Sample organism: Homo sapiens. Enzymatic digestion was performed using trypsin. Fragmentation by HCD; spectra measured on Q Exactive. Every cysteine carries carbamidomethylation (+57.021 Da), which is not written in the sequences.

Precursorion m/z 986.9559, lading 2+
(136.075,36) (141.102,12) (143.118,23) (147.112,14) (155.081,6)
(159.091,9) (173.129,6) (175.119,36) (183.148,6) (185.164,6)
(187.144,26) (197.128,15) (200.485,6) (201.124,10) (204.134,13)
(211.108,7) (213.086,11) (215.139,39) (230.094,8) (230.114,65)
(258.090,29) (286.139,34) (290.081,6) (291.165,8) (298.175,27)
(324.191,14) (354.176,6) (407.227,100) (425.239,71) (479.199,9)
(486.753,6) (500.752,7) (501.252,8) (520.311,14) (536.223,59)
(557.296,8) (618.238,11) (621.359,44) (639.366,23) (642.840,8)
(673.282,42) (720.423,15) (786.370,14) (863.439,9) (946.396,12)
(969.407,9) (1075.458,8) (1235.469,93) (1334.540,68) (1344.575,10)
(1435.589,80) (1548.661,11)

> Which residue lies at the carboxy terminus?
Arginine, R.

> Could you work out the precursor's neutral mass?
1971.897 Da, found by subtracting 1.00728 from the m/z and multiplying the difference by 2.

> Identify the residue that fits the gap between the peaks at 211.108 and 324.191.
The two peaks differ by 113.083; this matches leucine or isoleucine (L/I), residue mass 113.084.

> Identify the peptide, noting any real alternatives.
(-17.03)-QVLTLTVCECLHGSGCR
Certainty: near certain
Next best: n/a

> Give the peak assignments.
173.129 is TV-CO internal, 175.119 is y(1), 187.144 is LT-CO internal, 197.128 is LT-H2O internal, 201.124 is TV internal, 211.108 is b(2), 215.139 is LT internal, 290.081 is CE internal, 324.191 is b(3), 407.227 is b(4)-H2O, 425.239 is b(4), 479.199 is y(4), 520.311 is b(5)-H2O, 536.223 is y(5), 618.238 is y(10)^2, 621.359 is b(6)-H2O, 639.366 is b(6), 673.282 is y(6), 720.423 is b(7)-H2O, 786.370 is y(7), 946.396 is y(8), 1235.469 is y(10), 1334.540 is y(11), 1435.589 is y(12), 1548.661 is y(13)

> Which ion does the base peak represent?
The peak at m/z 407.227 is b(4)-H2O: the first 4 residues (QVLT), charge 1+ after loss of water.